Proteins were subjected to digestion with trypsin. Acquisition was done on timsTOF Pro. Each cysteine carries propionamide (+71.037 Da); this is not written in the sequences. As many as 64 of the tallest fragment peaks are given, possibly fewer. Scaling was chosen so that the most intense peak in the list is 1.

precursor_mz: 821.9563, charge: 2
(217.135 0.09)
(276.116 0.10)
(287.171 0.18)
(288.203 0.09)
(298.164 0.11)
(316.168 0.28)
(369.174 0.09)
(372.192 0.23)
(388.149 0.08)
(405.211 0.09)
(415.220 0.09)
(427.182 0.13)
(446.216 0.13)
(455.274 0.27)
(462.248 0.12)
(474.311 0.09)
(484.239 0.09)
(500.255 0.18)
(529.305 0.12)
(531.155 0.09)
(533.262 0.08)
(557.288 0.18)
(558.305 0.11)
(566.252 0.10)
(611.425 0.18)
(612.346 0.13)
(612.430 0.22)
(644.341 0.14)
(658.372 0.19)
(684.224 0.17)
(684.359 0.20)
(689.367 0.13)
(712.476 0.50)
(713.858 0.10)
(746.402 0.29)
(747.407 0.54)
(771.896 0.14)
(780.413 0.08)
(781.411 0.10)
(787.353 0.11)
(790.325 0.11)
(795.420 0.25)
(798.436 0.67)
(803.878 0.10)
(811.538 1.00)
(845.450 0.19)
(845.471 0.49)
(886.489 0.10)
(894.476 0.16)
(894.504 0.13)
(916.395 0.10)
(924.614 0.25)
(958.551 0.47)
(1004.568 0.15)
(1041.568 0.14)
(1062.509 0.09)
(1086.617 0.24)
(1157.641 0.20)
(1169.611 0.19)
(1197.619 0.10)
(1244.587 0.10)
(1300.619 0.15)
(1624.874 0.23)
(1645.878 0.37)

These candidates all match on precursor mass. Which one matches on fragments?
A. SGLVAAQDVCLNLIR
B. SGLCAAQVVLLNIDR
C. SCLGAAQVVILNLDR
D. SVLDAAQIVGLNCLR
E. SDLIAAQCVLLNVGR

Best fit: D

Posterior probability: 99%
Marked peaks:
y2 288.203
b4 415.220
y3 462.248
b6 557.288
y5 689.367
y6 746.402
b8-H2O 780.413
b8-NH3 781.411
b8 798.436
y7 845.471
y8 958.551
y9 1086.617
y10 1157.641